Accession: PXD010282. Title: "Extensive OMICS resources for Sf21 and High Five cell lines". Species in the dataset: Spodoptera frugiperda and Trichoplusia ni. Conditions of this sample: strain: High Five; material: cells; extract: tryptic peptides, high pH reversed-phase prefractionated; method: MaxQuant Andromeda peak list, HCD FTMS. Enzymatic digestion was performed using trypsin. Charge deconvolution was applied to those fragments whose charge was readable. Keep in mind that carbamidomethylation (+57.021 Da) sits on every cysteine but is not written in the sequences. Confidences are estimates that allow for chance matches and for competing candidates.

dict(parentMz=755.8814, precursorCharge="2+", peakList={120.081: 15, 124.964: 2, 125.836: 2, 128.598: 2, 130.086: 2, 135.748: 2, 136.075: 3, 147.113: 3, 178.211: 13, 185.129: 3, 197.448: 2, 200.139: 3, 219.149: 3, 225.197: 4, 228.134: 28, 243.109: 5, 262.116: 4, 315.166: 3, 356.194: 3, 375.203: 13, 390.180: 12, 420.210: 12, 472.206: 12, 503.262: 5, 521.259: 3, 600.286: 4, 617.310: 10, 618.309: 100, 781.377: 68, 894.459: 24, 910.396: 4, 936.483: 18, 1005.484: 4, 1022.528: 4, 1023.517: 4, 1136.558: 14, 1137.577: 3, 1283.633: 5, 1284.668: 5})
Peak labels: 147.113 is y1 +K, 420.210 is y4 +SAD, 521.259 is y5 +T, 618.309 is y6 +P, 781.377 is y7 +Y, 894.459 is y8 +L, 1022.528 is y9 +Q, 1136.558 is y10 +N, 1283.633 is y11 +F, 228.134 is b2 +[+43.0058]-AI, 375.203 is b3 +F, 617.310 is b5 +NQ, 130.086 is y1-NH3, 315.166 is y3-H2O, 1005.484 is y9-NH3, 600.286 is b5-NH3, 200.139 is a2, 243.109 is internal-NQ, 356.194 is internal-NQL, 390.180 is internal-FNQ, 472.206 is internal-PTSAD, 503.262 is internal-IFNQ, 120.081 is imm(F), 136.075 is imm(Y)
Ranked matches:
#1 [+43.0058]-AIFNQLYPTSADK 85%
#2 none of these 15%
Mods: carbamylation on the N-terminus
Chemical formula: C68H103N17O22
Theoretical neutral mass: 1509.7464 Da
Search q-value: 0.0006
From protein: Probable 26S proteasome non-ATPase regulatory subunit 3 (LOC113493512, A0A7E5VGA7)
Taxon: Trichoplusia ni